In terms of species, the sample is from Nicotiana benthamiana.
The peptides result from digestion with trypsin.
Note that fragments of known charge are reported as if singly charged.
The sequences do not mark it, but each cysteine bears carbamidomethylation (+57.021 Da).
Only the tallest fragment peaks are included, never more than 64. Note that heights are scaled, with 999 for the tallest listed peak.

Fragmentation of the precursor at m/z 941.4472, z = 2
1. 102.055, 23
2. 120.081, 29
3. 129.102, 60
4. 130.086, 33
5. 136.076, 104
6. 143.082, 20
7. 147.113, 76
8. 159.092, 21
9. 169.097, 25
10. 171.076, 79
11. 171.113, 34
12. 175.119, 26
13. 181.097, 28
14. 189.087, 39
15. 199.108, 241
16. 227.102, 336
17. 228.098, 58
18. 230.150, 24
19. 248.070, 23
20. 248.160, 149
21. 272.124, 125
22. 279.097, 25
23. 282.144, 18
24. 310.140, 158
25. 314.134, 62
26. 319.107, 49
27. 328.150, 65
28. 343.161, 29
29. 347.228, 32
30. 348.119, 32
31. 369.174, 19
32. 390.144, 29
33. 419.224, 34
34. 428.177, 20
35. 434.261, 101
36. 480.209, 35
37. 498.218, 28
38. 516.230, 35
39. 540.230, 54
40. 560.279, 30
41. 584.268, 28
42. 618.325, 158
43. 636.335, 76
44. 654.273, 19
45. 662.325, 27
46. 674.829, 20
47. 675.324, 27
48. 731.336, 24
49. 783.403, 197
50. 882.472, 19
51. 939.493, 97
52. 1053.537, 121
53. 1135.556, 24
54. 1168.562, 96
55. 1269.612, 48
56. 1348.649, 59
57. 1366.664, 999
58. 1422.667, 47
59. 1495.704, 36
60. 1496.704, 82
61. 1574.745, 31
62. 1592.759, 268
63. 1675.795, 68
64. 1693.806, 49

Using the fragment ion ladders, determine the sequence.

Neutral mass 1880.880 Da (precursor m/z 941.4472, 2+).

y series (read from the C-terminus; start 19.018, water plus a proton):
y1 147.113: +128.095 = K
y2 248.160: +101.047 = T
y3 347.228: +99.068 = V
y4 434.261: +87.033 = S
y? 636.335: +202.074 = a gap consistent with A + M, or D + S
y? 783.403: +147.068 = F
y? 882.472: +99.069 = V
y? 939.493: +57.021 = G
y? 1053.537: +114.044 = N
y? 1168.562: +115.025 = D
y? 1269.612: +101.050 = T
y? 1366.664: +97.052 = P
y? 1495.704: +129.040 = E
y? 1592.759: +97.055 = P
y? 1693.806: +101.047 = T
The whole peptide (MH+) lies 188.08 above the last y ion, matching a gap consistent with G + M, or S + T

The b ladder begins at 1.007 (a proton) and is read from the N-terminus:
b2 189.087: +188.080 = a gap consistent with G + M, or S + T
b? 516.230: +327.143 = a gap that this step does not resolve

Combined: <188.080>TPEPTDNGVF<202.074>SVTK. These steps give only the mass of each gap.

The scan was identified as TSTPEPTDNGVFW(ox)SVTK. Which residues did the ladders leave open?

188.080 = TS (calculated 188.080)
202.074 = W(ox) (calculated 202.074)
Its calculated mass is 1880.879 Da, and the precursor gives 1880.880.

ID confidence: very likely
What each peak is: 1366.664 is y12, 227.102 is int. PE, 1592.759 is y14, 199.108 is int. TP, 783.403 is y6, 618.325 is y5-H2O, 310.140 is int. TPE-H2O, 248.160 is y2, 272.124 is b3-H2O, 1053.537 is y9, 434.261 is y4, 939.493 is y8, 1168.562 is y10, 171.076 is b2-H2O, 636.335 is y5, 147.113 is y1, 1675.795 is y15-H2O, 328.150 is int. TPE, 314.134 is int. PTD, 129.102 is y1-H2O, 1348.649 is y12-H2O, 540.230 is int. PEPTD, 1693.806 is y15, 1269.612 is y11, 189.087 is b2, 1495.704 is y13, 516.230 is b5, 171.113 is int. TP-CO, 130.086 is y1-NH3, 347.228 is y3, 1574.745 is y14-H2O, 120.081 is immonium F, 584.268 is int. PTDNGV, 181.097 is int. TP-H2O, 498.218 is b5-H2O, 675.324 is y12-NH3 2+, 230.150 is y2-H2O, 102.055 is immonium E, 159.092 is immonium W, 428.177 is int. PTDN, 674.829 is y12-H2O 2+, 369.174 is b4-H2O, 654.273 is int. PEPTDN, 882.472 is y7